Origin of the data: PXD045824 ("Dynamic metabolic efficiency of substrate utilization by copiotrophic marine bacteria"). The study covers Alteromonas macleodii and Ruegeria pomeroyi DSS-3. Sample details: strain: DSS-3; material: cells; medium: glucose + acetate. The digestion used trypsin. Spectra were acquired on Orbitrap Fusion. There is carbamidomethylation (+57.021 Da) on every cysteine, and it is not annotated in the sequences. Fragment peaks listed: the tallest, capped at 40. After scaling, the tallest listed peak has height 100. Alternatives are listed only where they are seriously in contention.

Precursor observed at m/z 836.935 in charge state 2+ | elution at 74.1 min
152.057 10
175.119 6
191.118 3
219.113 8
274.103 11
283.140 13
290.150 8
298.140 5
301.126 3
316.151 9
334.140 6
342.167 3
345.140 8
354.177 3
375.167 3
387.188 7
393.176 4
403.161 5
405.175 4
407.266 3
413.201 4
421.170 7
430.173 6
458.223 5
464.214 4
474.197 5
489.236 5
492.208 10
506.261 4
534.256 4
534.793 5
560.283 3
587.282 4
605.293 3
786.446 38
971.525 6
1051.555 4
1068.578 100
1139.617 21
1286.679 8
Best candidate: LSDAFAPGQPATTGAIR 0.90
Modifications: none
Elemental formula: C73H117N21O24
Matched intensity: 77%
Bonds covered: 7 of 16
Protein match: Outer membrane protein, OMP85 family (SPO0868, Q5LV34)
Organism: Ruegeria pomeroyi
Observed mass: 1671.855 Da
Residues whose order the peaks leave open: L1-D3, G8-Q9, P10-I16
Peak assignments:
ion	m/z
y_11	1068.578
y_8	786.446
y_12	1139.617
internal PGQ	283.140
internal SDA	274.103
b_3	316.151
internal AF	219.113
y_13	1286.679
internal AFA	290.150
b_4	387.188
internal SDAF	421.170
y_10	971.525
internal DAF	334.140
y_1	175.119
b_3-H2O	298.140
y_11(2+)	534.793
b_6-H2O	587.282
a_5	506.261
y_11-NH3	1051.555
internal DAFA	405.175
b_5	534.256
b_6	605.293
internal AF-CO	191.118
internal APGQ	354.177